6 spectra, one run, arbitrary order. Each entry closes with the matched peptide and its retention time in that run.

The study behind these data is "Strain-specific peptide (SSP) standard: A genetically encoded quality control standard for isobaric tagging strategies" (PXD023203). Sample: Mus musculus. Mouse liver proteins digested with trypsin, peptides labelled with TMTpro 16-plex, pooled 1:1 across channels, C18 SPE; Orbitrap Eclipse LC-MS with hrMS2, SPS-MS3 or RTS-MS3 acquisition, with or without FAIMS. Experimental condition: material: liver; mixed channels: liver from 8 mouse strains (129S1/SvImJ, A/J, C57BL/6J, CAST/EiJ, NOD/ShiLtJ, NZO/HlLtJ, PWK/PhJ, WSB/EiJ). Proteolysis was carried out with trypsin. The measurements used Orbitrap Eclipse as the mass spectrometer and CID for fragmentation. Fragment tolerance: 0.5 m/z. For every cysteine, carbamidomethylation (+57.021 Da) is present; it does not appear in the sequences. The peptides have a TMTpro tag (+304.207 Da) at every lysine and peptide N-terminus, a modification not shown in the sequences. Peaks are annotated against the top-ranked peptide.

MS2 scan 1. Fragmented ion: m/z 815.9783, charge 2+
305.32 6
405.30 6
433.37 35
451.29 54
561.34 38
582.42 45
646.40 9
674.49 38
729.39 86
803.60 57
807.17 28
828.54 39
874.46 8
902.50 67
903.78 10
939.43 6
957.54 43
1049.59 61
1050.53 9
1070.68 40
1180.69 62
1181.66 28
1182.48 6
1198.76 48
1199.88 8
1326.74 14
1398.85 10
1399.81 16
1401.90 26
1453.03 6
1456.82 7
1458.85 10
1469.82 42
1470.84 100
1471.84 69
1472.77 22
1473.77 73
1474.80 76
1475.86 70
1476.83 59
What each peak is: 405.30 -> a_1 | 433.37 -> b_1 or y_1-H2O | 451.29 -> y_1 | 561.34 -> b_2 | 582.42 -> y_2 | 646.40 -> a_3 | 674.49 -> b_3 | 729.39 -> y_3 | 803.60 -> b_4 | 807.17 -> prec-H2O²⁺ | 828.54 -> y_4 | 874.46 -> a_5 | 902.50 -> b_5 | 939.43 -> y_5-H2O | 957.54 -> y_5 | 1049.59 -> b_6 | 1050.53 -> b_6 isotope | 1070.68 -> y_6 | 1180.69 -> b_7 | 1198.76 -> y_7 | 1199.88 -> y_7 isotope
Ranking:
* QQLEVFMK (prob. 99%)
RT: 84.5 min

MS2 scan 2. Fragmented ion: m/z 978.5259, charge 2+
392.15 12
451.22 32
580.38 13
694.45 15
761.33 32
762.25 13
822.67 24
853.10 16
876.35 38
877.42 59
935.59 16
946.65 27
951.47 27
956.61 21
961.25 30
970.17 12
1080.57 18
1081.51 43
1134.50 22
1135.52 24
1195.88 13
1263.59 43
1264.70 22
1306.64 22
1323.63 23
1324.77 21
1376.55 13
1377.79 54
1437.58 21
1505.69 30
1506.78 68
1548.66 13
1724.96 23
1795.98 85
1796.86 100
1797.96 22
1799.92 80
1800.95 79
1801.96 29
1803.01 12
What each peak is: 392.15 -> b_1 | 451.22 -> y_1 | 580.38 -> y_2 | 761.33 -> b_4 | 762.25 -> b_4 isotope | 876.35 -> b_5 | 951.47 -> y_5 | 1080.57 -> y_6 | 1134.50 -> b_7 | 1263.59 -> b_8 | 1264.70 -> b_8 isotope | 1306.64 -> y_8-NH3 | 1323.63 -> y_8 | 1324.77 -> y_8 isotope | 1376.55 -> b_9 | 1505.69 -> b_10
Ranking:
* SQLQDEEELEK (prob. 99%)
RT: 52.9 min

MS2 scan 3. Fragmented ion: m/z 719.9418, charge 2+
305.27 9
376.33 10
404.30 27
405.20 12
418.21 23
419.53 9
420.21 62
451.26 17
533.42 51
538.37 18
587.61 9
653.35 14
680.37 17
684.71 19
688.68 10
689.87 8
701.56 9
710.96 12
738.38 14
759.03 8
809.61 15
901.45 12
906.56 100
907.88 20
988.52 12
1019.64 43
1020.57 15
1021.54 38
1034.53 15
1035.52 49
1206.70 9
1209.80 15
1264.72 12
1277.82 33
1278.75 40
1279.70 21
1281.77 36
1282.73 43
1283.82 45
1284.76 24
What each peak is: 420.21 -> b_1 | 451.26 -> y_1 | 533.42 -> b_2 | 538.37 -> y_2 | 701.56 -> b_4 | 710.96 -> prec-H2O²⁺ | 738.38 -> y_4 | 809.61 -> y_5 | 901.45 -> b_6 | 906.56 -> y_6 | 988.52 -> b_7 | 1019.64 -> y_7 | 1020.57 -> y_7 isotope
Ranking:
* DIPASLSK (prob. 99%)
RT: 66.7 min

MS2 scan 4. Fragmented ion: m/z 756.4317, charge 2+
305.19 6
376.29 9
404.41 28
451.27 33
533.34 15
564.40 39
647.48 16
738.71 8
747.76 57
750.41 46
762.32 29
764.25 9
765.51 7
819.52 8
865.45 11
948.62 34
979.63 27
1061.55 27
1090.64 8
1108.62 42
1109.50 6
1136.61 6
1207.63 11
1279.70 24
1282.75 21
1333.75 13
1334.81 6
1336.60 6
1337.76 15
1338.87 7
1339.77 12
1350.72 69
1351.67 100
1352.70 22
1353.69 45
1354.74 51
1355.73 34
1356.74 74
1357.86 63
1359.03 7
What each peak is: 376.29 -> a_1 | 404.41 -> b_1 | 451.27 -> y_1 | 533.34 -> b_2 | 564.40 -> y_2 | 647.48 -> b_3 | 747.76 -> prec-H2O²⁺ | 750.41 -> y_4 | 762.32 -> b_4 | 819.52 -> b_5 | 865.45 -> y_5 | 948.62 -> b_6 | 979.63 -> y_6 | 1061.55 -> b_7 | 1090.64 -> y_7-H2O | 1108.62 -> y_7 | 1109.50 -> y_7 isotope
Ranking:
* VENDGELK (prob. 99%)
RT: 38.6 min

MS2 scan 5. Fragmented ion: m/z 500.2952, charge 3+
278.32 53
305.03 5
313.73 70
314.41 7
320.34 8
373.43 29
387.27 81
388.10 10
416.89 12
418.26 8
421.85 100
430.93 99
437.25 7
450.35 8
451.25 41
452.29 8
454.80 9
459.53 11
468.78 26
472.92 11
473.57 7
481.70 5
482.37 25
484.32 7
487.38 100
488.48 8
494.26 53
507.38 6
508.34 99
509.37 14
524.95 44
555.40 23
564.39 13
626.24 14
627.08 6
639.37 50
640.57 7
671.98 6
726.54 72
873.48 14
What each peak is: 278.32 -> b_2²⁺ | 313.73 -> b_3²⁺ | 320.34 -> y_3²⁺ | 387.27 -> b_4²⁺ | 418.26 -> b_1 | 421.85 -> b_5-H2O²⁺ | 430.93 -> b_5²⁺ | 437.25 -> y_5²⁺ | 451.25 -> y_1 | 452.29 -> y_1 isotope | 472.92 -> y_6²⁺ | 487.38 -> b_6-H2O²⁺ | 494.26 -> prec-H2O³⁺ | 508.34 -> y_2 | 509.37 -> y_2 isotope | 524.95 -> b_7²⁺ | 555.40 -> b_2 | 639.37 -> y_3 | 726.54 -> y_4 | 873.48 -> y_5
Ranking:
* LHAFSMGK (prob. 99%)
RT: 66.1 min

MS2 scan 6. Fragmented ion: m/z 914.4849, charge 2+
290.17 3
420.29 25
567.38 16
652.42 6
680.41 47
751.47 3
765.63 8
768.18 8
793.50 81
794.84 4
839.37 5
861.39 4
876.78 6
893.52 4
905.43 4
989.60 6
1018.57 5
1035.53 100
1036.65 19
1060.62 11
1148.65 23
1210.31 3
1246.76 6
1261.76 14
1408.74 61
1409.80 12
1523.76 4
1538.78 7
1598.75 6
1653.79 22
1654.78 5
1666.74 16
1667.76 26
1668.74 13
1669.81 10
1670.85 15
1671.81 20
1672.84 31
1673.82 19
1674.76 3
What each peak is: 290.17 -> y_2 | 420.29 -> b_1 | 567.38 -> b_2 | 652.42 -> a_3 | 680.41 -> b_3 | 751.47 -> y_5-NH3 | 765.63 -> a_4 | 768.18 -> y_5 | 793.50 -> b_4 | 839.37 -> y_6 | 905.43 -> prec-H2O²⁺ | 989.60 -> b_6 | 1018.57 -> y_8-NH3 | 1035.53 -> y_8 | 1036.65 -> y_8 isotope | 1060.62 -> b_7 | 1148.65 -> y_9 | 1246.76 -> b_8 | 1261.76 -> y_10 | 1408.74 -> y_11 | 1409.80 -> b_9 | 1538.78 -> b_10 | 1653.79 -> b_11 | 1654.78 -> b_11 isotope
Ranking:
* DFLIPVAWYEDR (prob. 99%)
RT: 85.8 min